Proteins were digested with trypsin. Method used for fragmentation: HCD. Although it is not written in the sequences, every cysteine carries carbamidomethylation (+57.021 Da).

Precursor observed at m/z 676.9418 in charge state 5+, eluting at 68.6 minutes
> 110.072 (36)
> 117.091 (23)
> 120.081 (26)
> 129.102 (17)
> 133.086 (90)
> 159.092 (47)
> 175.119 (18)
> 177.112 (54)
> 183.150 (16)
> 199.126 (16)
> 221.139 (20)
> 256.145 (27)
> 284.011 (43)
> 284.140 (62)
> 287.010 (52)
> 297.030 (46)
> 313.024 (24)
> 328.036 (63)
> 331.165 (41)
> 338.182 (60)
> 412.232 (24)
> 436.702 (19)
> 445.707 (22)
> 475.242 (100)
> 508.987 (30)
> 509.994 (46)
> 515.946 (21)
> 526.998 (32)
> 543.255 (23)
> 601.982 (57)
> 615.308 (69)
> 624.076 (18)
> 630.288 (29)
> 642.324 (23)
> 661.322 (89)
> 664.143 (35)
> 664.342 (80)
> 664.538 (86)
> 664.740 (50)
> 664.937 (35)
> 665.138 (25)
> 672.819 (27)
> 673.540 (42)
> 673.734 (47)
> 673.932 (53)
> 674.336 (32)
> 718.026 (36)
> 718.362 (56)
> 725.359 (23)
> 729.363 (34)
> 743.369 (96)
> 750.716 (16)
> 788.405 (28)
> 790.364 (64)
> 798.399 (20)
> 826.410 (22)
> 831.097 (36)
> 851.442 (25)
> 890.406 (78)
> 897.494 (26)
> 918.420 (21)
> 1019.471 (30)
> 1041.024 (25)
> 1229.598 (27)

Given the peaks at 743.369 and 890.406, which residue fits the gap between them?
Peak-to-peak difference 147.037; matches methionine (M) with oxidation, residue mass 147.035.

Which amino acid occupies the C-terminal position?
Arginine (R)

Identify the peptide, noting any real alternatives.
#1 ERQESLM[Oxidation]PWKPQLFHLDPITQEWHYR [firm]

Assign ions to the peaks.
110.072 imm(H); 120.081 imm(F); 159.092 imm(W); 175.119 y1; 256.145 PW-28 internal; 284.140 PW internal; 331.165 y4^2; 338.182 y2; 412.232 PWK internal; 436.702 b7-18^2; 445.707 b7^2; 475.242 y3; 543.255 b4; 615.308 y9^2; 630.288 b5; 661.322 y4; 664.143 precursor-64^5; 664.342 precursor-64^5+i; 664.538 precursor-64^5+2i; 664.740 precursor-64^5+3i; 672.819 y10^2; 673.540 precursor-17^5; 718.026 b17^3; 718.362 b17^3+i; 725.359 b6-18; 729.363 y11^2; 743.369 b6; 790.364 y5; 826.410 b7-64; 831.097 y19^3; 890.406 b7; 918.420 y6; 1019.471 y7; 1229.598 y9

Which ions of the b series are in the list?
b4, b5, b6, b7 and b17.